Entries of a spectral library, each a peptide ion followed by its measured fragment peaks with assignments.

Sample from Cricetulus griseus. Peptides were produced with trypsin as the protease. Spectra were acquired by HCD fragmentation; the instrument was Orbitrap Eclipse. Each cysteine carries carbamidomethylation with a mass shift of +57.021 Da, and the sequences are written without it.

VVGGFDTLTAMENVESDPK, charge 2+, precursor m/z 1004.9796
<pre>
1811.82[13.8]
1810.84[25.9] "y(17)"
1597.75[15.0]
1549.69[31.5] "y(14)"
1435.65[18.3]
1434.67[29.2] "b(14)"
1333.62[41.7] "y(12)"
1320.56[15.0]
1249.50[13.8]
1242.60[20.6]
1220.55[100.0] "y(11)"
1119.50[54.9] "y(10)"
1086.44[19.8]
1048.47[47.4] "y(9)"
1015.49[11.6]
987.48[11.4]
977.39[23.0]
917.42[32.8] "y(8)"
906.42[13.1]
897.40[18.3] "y(17)-NH3(2+)"
827.40[10.0]
803.92[12.2]
789.39[20.1]
788.38[16.5] "y(7)"
771.38[10.8]
713.31[14.0]
676.32[11.5] "b(7)"
674.32[11.9]
672.32[18.3]
658.32[15.5] "b(7)-H2O"
628.30[10.5]
575.27[21.9] "b(6)"
573.26[10.9]
559.25[12.2]
545.24[11.5]
528.24[11.0]
478.20[19.0]
476.21[13.9]
446.22[11.3] "y(4)"
432.26[10.3]
397.28[10.8]
377.15[26.8] "GGFD internal"
351.33[9.3]
313.19[12.7] "b(4)"
309.38[9.3]
245.07[10.9]
244.17[99.4] "y(2)"
226.15[12.1] "y(2)-H2O"
199.14[39.9] "b(2)"
174.16[41.9]
171.15[30.8] "a(2)"
154.54[9.9]
</pre>
Match probability: 99%

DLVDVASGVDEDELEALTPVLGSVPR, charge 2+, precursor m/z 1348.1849
<pre>
2156.02[5.7]
2155.06[18.4]
2154.09[15.6] "y(21)"
2085.09[8.7]
2083.99[22.8]
2083.10[23.2]
1997.00[20.3]
1996.05[17.3] "y(19)"
1938.97[5.4] "y(18)"
1839.94[31.6] "y(17)"
1725.86[6.3]
1724.92[8.5] "y(16)"
1633.69[4.8]
1595.87[10.4] "y(15)"
1480.83[9.5] "y(14)"
1462.84[5.0] "y(14)-H2O"
1351.78[12.3] "y(13)"
1238.70[23.6] "y(12)"
1131.46[4.1]
1109.66[35.7] "y(11)"
1038.63[20.7] "y(10)"
925.55[60.1] "y(9)"
856.44[12.9] "b(9)"
838.42[5.0] "b(9)-H2O"
824.50[100.0] "y(8)"
757.38[9.7] "b(8)"
739.36[6.7] "b(8)-H2O"
732.27[5.5]
700.35[7.5] "b(7)"
698.39[4.0]
668.33[5.1]
628.38[13.3] "y(6)"
613.32[11.9] "b(6)"
585.33[5.3]
542.28[12.3] "b(5)"
515.29[22.7] "y(5)"
514.27[5.6]
443.21[25.0] "b(4)"
422.15[3.6]
398.17[3.8]
371.24[6.0] "y(3)"
328.19[9.6] "b(3)"
272.17[23.9] "y(2)"
230.12[3.5]
229.12[14.1] "b(2)"
204.55[3.7]
204.09[5.4]
201.12[8.9] "a(2)"
</pre>
Match probability: 99%

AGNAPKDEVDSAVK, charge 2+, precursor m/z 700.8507
<pre>
1255.60[21.0] "y(12)-NH3"
1254.60[18.9] "b(13)"
1158.59[9.0] "y(11)"
1157.52[10.8]
1155.53[31.3] "b(12)"
1137.52[5.9] "b(12)-H2O"
1127.60[12.2]
1087.56[100.0] "y(10)"
1085.54[7.1]
1084.48[8.8] "b(11)"
1072.50[7.0]
1066.47[8.6] "b(11)-H2O"
997.46[30.3] "b(10)"
990.50[7.4] "y(9)"
941.45[28.2]
940.72[6.4]
882.43[10.5] "b(9)"
862.42[29.3] "y(8)"
842.39[27.9]
824.37[11.9]
783.37[9.1] "b(8)"
771.34[9.2]
747.39[8.9] "y(7)"
692.34[22.9] "precursor-NH3(2+)"
691.85[20.8] "precursor-H2O(2+)"
684.32[15.7] "PKDEVD internal"
683.82[9.0]
683.34[9.7]
678.35[7.8]
665.34[18.0] "y(13)(2+)"
657.32[9.5]
654.32[10.4] "b(7)"
637.33[8.7] "y(12)(2+) iso1"
636.83[7.5] "y(12)(2+)"
622.59[6.2]
618.34[7.1] "y(6)"
580.80[6.7]
580.31[19.9] "y(11)(2+) iso1"
579.80[19.7] "y(11)(2+)"
578.27[6.7] "b(12)(2+)"
573.24[14.2]
569.28[7.9]
544.28[46.1] "y(10)(2+)"
542.75[16.4] "b(11)(2+)"
533.74[14.6] "b(11)-H2O(2+)"
519.28[15.1] "y(5)"
499.74[7.4] "b(10)(2+) iso1"
499.23[7.3] "b(10)(2+)"
495.76[9.1] "y(9)(2+)"
404.25[37.3] "y(4)"
402.23[6.4]
317.22[8.9] "y(3)"
314.15[50.5] "b(4)"
286.15[33.9] "a(4)"
275.13[9.5]
269.12[6.0]
246.18[29.4] "y(2)"
243.14[6.8]
243.11[89.8] "b(3)"
226.16[18.2] "PK internal"
147.11[68.8] "y(1)"
</pre>
Match probability: 99%